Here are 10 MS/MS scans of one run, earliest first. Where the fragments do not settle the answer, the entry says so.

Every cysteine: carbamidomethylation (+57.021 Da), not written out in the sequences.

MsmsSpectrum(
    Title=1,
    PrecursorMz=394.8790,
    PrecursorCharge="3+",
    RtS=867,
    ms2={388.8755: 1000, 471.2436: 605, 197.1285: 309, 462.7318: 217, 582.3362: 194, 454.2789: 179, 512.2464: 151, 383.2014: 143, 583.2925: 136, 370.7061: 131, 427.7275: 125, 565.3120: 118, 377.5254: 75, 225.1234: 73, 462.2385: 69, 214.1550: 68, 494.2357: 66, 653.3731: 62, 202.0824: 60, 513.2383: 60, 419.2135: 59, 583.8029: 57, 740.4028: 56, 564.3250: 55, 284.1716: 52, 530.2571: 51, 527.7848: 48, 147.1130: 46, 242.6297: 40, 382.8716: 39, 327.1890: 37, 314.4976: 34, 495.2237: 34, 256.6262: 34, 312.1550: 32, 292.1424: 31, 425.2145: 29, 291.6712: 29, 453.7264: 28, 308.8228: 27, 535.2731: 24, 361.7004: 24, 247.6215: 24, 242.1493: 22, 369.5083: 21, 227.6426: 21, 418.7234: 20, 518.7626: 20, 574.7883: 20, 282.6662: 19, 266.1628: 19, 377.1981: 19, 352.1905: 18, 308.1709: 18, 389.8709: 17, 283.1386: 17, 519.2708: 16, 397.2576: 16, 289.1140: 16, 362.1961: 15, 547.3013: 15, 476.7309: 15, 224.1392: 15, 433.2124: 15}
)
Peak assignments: 147.1130 -> y1, 284.1716 -> y2, 397.2576 -> y3, 454.2789 -> y4, 227.6426 -> y4++, 582.3362 -> y5, 291.6712 -> y5++, 653.3731 -> y6, 327.1890 -> y6++, 740.4028 -> y7, 370.7061 -> y7++, 427.7275 -> y8++, 471.2436 -> y9++, 314.4976 -> y9+++, 527.7848 -> y10++, 352.1905 -> y10+++, 242.1493 -> b2, 530.2571 -> b5, 518.7626 -> b10++, 266.1628 -> y2-H2O, 565.3120 -> y5-NH3, 361.7004 -> y7-H2O++, 362.1961 -> y7-NH3++, 418.7234 -> y8-H2O++, 419.2135 -> y8-NH3++, 462.2385 -> y9-H2O++, 462.7318 -> y9-NH3++, 519.2708 -> y10-NH3++, 224.1392 -> b2-H2O, 225.1234 -> b2-NH3, 312.1550 -> b3-NH3, 425.2145 -> b4-H2O, 512.2464 -> b5-H2O, 214.1550 -> a2, 388.8755 -> prec-H2O+++, 202.0824 -> int. SN, 289.1140 -> int. SNS, 308.1709 -> int. GLH
Interpretation: QLSNSAQGLHK - confident, 99%
Theoretical neutral mass: 1181.6153 Da | Mass error: -0.1 ppm | Explained intensity: 74%

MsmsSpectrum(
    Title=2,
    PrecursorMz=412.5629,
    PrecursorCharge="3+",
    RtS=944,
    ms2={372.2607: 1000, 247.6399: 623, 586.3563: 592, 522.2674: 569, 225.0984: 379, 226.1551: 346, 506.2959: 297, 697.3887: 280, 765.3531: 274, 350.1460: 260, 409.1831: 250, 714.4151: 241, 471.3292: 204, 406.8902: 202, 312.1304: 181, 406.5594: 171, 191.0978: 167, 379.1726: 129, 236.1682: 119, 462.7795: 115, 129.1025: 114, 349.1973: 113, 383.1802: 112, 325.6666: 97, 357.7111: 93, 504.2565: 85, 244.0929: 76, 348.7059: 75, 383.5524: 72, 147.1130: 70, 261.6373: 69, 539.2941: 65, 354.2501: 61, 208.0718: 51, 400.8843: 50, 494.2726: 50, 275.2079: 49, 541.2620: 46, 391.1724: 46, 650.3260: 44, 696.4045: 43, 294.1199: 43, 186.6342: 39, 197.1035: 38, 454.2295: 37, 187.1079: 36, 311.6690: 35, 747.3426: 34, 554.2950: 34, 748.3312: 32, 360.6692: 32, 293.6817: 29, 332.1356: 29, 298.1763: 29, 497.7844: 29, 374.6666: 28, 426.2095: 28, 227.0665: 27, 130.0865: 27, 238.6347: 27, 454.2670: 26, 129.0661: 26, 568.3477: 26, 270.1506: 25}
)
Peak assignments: 147.1130 -> y1, 275.2079 -> y2, 372.2607 -> y3, 186.6342 -> y3++, 471.3292 -> y4, 236.1682 -> y4++, 586.3563 -> y5, 293.6817 -> y5++, 714.4151 -> y6, 357.7111 -> y6++, 462.7795 -> y8++, 506.2959 -> y9++, 383.5524 -> y10+++, 225.0984 -> b2, 312.1304 -> b3, 409.1831 -> b4, 522.2674 -> b5, 261.6373 -> b5++, 650.3260 -> b6, 325.6666 -> b6++, 765.3531 -> b7, 383.1802 -> b7++, 129.1025 -> y1-H2O, 130.0865 -> y1-NH3, 354.2501 -> y3-H2O, 568.3477 -> y5-H2O, 696.4045 -> y6-H2O, 697.3887 -> y6-NH3, 348.7059 -> y6-H2O++, 349.1973 -> y6-NH3++, 454.2670 -> y8-NH3++, 497.7844 -> y9-NH3++, 294.1199 -> b3-H2O, 391.1724 -> b4-H2O, 504.2565 -> b5-H2O, 747.3426 -> b7-H2O, 748.3312 -> b7-NH3, 374.6666 -> b7-NH3++, 197.1035 -> a2, 494.2726 -> a5, 406.5594 -> prec-H2O+++, 406.8902 -> prec-NH3+++, 226.1551 -> int. PK, 244.0929 -> int. QD, 298.1763 -> int. SPI, 454.2295 -> int. PIQD
Interpretation: SHSPIQDVPKK - confident, 99%
Theoretical neutral mass: 1234.6670 Da | Mass error: -0.1 ppm | Explained intensity: 80%

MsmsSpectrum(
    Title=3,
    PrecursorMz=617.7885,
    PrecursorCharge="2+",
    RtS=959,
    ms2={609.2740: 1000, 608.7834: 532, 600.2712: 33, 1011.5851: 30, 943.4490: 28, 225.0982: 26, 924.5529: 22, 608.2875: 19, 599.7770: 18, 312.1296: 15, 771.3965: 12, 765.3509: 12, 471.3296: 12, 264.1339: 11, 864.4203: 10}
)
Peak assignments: 771.3965 -> y7, 943.4490 -> y9, 264.1339 -> a2, 608.7834 -> prec-H2O++, 609.2740 -> prec-NH3++
Interpretation: QYGDHLEASSK - tentative, 60%

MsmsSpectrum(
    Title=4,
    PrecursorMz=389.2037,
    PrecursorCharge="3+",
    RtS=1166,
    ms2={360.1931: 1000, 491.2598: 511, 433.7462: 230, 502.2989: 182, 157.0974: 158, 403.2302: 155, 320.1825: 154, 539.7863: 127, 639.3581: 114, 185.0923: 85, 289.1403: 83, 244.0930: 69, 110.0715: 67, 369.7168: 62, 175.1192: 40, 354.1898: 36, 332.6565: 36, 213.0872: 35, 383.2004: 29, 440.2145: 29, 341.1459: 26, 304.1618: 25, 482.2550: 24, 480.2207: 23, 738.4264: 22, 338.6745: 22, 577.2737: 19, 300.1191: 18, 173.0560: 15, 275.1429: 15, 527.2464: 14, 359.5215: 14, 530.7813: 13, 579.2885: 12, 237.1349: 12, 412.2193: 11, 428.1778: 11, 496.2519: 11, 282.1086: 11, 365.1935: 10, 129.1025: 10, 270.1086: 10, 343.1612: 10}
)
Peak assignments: 175.1192 -> y1, 304.1618 -> y2, 403.2302 -> y3, 502.2989 -> y4, 639.3581 -> y5, 320.1825 -> y5++, 738.4264 -> y6, 369.7168 -> y6++, 433.7462 -> y8++, 491.2598 -> y9++, 539.7863 -> y10++, 360.1931 -> y10+++, 185.0923 -> b2, 300.1191 -> b3, 428.1778 -> b5, 527.2464 -> b6, 332.6565 -> b7++, 482.2550 -> y9-H2O++, 530.7813 -> y10-H2O++, 282.1086 -> b3-H2O, 157.0974 -> a2, 383.2004 -> prec-H2O+++, 173.0560 -> int. DG, 213.0872 -> int. PD, 237.1349 -> int. VH, 244.0930 -> int. DGA, 270.1086 -> int. PDG, 341.1459 -> int. PDGA, 343.1612 -> int. DGAV, 365.1935 -> int. GAVH, 440.2145 -> int. PDGAV, 577.2737 -> int. PDGAVH, 110.0715 -> H immonium
Interpretation: SPDGAVHVVER - confident, 99%
Theoretical neutral mass: 1164.5887 Da | Mass error: +0.5 ppm | Explained intensity: 93%

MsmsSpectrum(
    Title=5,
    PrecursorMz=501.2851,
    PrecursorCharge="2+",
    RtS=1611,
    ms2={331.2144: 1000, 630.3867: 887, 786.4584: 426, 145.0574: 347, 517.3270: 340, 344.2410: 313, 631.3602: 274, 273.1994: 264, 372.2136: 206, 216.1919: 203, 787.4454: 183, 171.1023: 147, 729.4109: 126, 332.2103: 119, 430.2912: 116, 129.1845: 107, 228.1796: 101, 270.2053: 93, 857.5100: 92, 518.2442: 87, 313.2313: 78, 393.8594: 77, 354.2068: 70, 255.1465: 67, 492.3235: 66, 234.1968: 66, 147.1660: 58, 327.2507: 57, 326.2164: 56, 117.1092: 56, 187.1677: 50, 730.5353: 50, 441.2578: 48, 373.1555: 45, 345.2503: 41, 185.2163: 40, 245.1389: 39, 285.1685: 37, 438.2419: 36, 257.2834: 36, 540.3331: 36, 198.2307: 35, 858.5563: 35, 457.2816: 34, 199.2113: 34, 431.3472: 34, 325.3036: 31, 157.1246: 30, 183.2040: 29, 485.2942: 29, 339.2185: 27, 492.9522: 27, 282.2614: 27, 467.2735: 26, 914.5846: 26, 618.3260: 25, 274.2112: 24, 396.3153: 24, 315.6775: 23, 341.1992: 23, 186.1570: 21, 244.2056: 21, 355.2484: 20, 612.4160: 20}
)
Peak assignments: 630.3867 -> y6, 786.4584 -> y8, 857.5100 -> y9
Interpretation: SGAGVISVPSK - fairly confident, 90%
Theoretical neutral mass: 1000.5553 Da | Mass error: +0.3 ppm | Explained intensity: 20%

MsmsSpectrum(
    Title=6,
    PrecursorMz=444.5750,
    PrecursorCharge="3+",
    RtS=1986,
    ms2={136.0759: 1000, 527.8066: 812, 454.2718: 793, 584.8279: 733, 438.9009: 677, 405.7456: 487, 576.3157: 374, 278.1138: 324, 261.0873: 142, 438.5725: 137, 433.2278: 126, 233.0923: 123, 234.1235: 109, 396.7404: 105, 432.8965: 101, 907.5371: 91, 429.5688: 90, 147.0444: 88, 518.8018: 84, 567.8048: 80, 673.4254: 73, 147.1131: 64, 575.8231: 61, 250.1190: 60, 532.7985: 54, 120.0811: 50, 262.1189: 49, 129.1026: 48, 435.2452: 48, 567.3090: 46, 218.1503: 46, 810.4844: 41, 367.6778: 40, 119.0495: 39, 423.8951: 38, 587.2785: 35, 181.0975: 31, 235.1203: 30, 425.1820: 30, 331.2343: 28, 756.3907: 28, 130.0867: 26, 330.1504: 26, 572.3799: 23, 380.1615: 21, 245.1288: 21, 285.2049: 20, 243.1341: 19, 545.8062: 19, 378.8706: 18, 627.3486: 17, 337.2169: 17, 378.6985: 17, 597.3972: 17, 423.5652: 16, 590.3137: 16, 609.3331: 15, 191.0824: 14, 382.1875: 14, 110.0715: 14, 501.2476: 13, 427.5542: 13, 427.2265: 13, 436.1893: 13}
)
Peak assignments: 147.1131 -> y1, 218.1503 -> y2, 331.2343 -> y3, 572.3799 -> y5, 673.4254 -> y6, 337.2169 -> y6++, 810.4844 -> y7, 405.7456 -> y7++, 907.5371 -> y8, 454.2718 -> y8++, 527.8066 -> y9++, 584.8279 -> y10++, 278.1138 -> b2, 425.1820 -> b3, 330.1504 -> b5++, 501.2476 -> b8++, 129.1026 -> y1-H2O, 130.0867 -> y1-NH3, 396.7404 -> y7-H2O++, 518.8018 -> y9-H2O++, 575.8231 -> y10-H2O++, 576.3157 -> y10-NH3++, 261.0873 -> b2-NH3, 436.1893 -> b7-NH3++, 250.1190 -> a2, 438.5725 -> prec-H2O+++, 438.9009 -> prec-NH3+++, 234.1235 -> int. NF-CO, 235.1203 -> int. PH, 245.1288 -> int. FP, 262.1189 -> int. NF, 382.1875 -> int. FPH, 110.0715 -> H immonium, 120.0811 -> F immonium, 136.0759 -> Y immonium
Interpretation: YNFPHTQLLAK - confident, 99%
Theoretical neutral mass: 1330.7034 Da | Mass error: -0.2 ppm | Explained intensity: 85%

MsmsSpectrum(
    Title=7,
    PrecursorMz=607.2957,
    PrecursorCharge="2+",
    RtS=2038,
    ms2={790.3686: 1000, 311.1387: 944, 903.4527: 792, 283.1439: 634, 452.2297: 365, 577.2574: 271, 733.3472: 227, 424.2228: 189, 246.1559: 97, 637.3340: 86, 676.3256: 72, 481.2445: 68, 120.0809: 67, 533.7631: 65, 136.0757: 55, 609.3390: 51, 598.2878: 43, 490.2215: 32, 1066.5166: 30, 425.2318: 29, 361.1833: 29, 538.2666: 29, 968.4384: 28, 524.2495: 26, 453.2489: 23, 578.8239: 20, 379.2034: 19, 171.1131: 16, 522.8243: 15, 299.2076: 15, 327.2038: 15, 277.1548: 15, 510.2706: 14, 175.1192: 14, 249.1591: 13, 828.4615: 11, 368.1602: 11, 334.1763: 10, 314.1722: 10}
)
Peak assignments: 175.1192 -> y1, 246.1559 -> y2, 361.1833 -> y3, 490.2215 -> y4, 577.2574 -> y5, 676.3256 -> y6, 733.3472 -> y7, 790.3686 -> y8, 903.4527 -> y9, 452.2297 -> y9++, 1066.5166 -> y10, 533.7631 -> y10++, 311.1387 -> b2, 424.2228 -> b3, 481.2445 -> b4, 538.2666 -> b5, 637.3340 -> b6, 968.4384 -> b9, 283.1439 -> a2, 453.2489 -> a4, 510.2706 -> a5, 609.3390 -> a6, 598.2878 -> prec-H2O++, 171.1131 -> int. IG, 249.1591 -> int. YI-CO, 277.1548 -> int. YI, 327.2038 -> int. IGGV, 334.1763 -> int. YIG, 120.0809 -> F immonium, 136.0757 -> Y immonium
Interpretation: FYIGGVSEDAR - confident, 99%
Theoretical neutral mass: 1212.5775 Da | Mass error: -0.5 ppm | Explained intensity: 97%

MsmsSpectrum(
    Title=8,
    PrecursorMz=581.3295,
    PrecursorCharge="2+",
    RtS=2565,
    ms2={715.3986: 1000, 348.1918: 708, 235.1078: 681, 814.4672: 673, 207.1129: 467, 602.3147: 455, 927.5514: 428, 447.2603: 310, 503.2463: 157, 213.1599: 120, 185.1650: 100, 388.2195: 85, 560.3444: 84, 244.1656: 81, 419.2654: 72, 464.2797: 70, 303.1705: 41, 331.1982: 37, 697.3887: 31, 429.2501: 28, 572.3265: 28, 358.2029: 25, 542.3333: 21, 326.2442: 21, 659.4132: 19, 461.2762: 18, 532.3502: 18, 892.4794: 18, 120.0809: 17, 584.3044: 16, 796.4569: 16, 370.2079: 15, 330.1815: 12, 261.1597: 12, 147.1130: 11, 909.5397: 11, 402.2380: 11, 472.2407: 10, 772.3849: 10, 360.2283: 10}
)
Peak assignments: 147.1130 -> y1, 244.1656 -> y2, 331.1982 -> y3, 388.2195 -> y4, 503.2463 -> y5, 602.3147 -> y6, 715.3986 -> y7, 358.2029 -> y7++, 814.4672 -> y8, 927.5514 -> y9, 464.2797 -> y9++, 235.1078 -> b2, 348.1918 -> b3, 447.2603 -> b4, 560.3444 -> b5, 659.4132 -> b6, 370.2079 -> y4-H2O, 584.3044 -> y6-H2O, 697.3887 -> y7-H2O, 796.4569 -> y8-H2O, 909.5397 -> y9-H2O, 330.1815 -> b3-H2O, 429.2501 -> b4-H2O, 542.3333 -> b5-H2O, 207.1129 -> a2, 419.2654 -> a4, 532.3502 -> a5, 572.3265 -> prec-H2O++, 185.1650 -> int. LV-CO, 213.1599 -> int. LV, 261.1597 -> int. FL, 326.2442 -> int. LVI, 360.2283 -> int. FLV, 120.0809 -> F immonium
Interpretation: SFLVIVDGSPK - confident, 99%
Theoretical neutral mass: 1160.6441 Da | Mass error: +0.3 ppm | Explained intensity: 98%

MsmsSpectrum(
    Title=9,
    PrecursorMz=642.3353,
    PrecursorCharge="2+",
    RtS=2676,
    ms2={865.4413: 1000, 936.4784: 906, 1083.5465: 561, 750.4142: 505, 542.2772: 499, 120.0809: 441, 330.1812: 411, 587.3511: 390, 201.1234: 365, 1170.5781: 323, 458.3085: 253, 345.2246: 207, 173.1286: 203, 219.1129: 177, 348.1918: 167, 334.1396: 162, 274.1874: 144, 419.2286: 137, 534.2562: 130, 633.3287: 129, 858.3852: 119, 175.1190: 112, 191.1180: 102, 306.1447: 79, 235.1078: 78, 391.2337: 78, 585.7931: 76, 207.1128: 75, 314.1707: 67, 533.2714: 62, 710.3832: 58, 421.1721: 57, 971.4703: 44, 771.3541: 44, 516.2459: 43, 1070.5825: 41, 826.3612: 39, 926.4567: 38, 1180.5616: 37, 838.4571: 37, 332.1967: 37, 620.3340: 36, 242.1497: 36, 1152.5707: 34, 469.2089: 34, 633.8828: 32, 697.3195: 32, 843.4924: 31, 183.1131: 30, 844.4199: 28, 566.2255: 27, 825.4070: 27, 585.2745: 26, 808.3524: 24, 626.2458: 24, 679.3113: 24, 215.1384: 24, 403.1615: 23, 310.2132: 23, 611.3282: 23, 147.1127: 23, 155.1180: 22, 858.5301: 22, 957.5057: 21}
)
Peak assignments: 175.1190 -> y1, 274.1874 -> y2, 345.2246 -> y3, 458.3085 -> y4, 587.3511 -> y5, 750.4142 -> y6, 865.4413 -> y7, 936.4784 -> y8, 1083.5465 -> y9, 542.2772 -> y9++, 1170.5781 -> y10, 585.7931 -> y10++, 201.1234 -> b2, 348.1918 -> b3, 419.2286 -> b4, 534.2562 -> b5, 697.3195 -> b6, 826.3612 -> b7, 533.2714 -> y9-H2O++, 1152.5707 -> y10-H2O, 183.1131 -> b2-H2O, 330.1812 -> b3-H2O, 516.2459 -> b5-H2O, 679.3113 -> b6-H2O, 808.3524 -> b7-H2O, 173.1286 -> a2, 391.2337 -> a4, 633.3287 -> prec-H2O++, 191.1180 -> int. FA-CO, 207.1128 -> int. SF-CO, 219.1129 -> int. FA, 235.1078 -> int. SF, 306.1447 -> int. SFA, 314.1707 -> int. ELA, 334.1396 -> int. FAD, 421.1721 -> int. SFAD, 120.0809 -> F immonium
Interpretation: LSFADYELAVR - confident, 99%
Theoretical neutral mass: 1282.6558 Da | Mass error: +0.2 ppm | Explained intensity: 90%

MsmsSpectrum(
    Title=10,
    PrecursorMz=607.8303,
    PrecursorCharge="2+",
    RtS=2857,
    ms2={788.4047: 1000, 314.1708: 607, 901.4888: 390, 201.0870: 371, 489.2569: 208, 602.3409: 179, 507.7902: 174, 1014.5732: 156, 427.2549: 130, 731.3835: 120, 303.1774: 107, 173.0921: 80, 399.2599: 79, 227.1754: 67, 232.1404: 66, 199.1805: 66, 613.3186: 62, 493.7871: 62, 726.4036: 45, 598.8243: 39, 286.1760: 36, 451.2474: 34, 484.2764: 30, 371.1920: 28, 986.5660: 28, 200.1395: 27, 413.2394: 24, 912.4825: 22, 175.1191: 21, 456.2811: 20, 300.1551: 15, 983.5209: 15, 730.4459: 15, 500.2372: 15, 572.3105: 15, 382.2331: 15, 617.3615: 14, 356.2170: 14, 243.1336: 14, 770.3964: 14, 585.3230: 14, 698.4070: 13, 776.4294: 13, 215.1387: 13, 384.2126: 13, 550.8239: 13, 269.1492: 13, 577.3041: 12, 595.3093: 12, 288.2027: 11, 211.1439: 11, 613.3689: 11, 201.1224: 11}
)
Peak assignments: 175.1191 -> y1, 232.1404 -> y2, 303.1774 -> y3, 489.2569 -> y4, 602.3409 -> y5, 731.3835 -> y6, 788.4047 -> y7, 901.4888 -> y8, 451.2474 -> y8++, 1014.5732 -> y9, 507.7902 -> y9++, 572.3105 -> y10++, 201.0870 -> b2, 314.1708 -> b3, 427.2549 -> b4, 484.2764 -> b5, 613.3186 -> b6, 726.4036 -> b7, 912.4825 -> b8, 983.5209 -> b9, 770.3964 -> y7-H2O, 595.3093 -> b6-H2O, 173.0921 -> a2, 286.1760 -> a3, 399.2599 -> a4, 456.2811 -> a5, 585.3230 -> a6, 698.4070 -> a7, 598.8243 -> prec-H2O++, 199.1805 -> int. LL-CO, 215.1387 -> int. EL-CO, 227.1754 -> int. LL, 243.1336 -> int. EL, 300.1551 -> int. LGE, 356.2170 -> int. ELL, 413.2394 -> int. ELLG
Interpretation: AELLGELWAGR - confident, 99%
Theoretical neutral mass: 1213.6455 Da | Mass error: +0.4 ppm | Explained intensity: 93%

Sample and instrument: Sample details: run type: standard. Peptide fragmentation: HCD. These are synthetic peptides, not a digest.